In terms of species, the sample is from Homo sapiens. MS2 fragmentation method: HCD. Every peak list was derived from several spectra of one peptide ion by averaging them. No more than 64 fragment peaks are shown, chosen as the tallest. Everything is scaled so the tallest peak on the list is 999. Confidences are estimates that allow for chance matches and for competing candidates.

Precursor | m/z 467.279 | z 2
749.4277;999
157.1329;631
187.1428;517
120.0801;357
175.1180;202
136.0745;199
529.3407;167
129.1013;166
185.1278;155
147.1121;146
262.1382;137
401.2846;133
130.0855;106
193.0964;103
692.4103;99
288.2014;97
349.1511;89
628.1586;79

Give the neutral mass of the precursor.
932.543 Da [(m/z − 1.00728) × 2].

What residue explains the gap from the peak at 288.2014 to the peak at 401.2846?
They sit 113.0832 apart, and that matches leucine or isoleucine (L/I) (residue mass 113.0841).

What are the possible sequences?
ALGYQLLR
Confidence: 99%

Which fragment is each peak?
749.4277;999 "y6"
157.1329;631 "a2"
187.1428;517 "none"
120.0801;357 "none"
175.1180;202 "y1"
136.0745;199 "Imm-Y"
529.3407;167 "y4"
129.1013;166 "none"
185.1278;155 "b2"
147.1121;146 "none"
262.1382;137 "none"
401.2846;133 "y3"
130.0855;106 "none"
193.0964;103 "none"
692.4103;99 "y5"
288.2014;97 "y2"
349.1511;89 "int. GYQ"
628.1586;79 "none"

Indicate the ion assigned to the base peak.
What appears at m/z 749.4277 is y6, namely the last 6 residues (GYQLLR), charge 1+.

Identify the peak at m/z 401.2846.
That's y3 at m/z 401.2846, in other words the last 3 residues (LLR), charge 1+.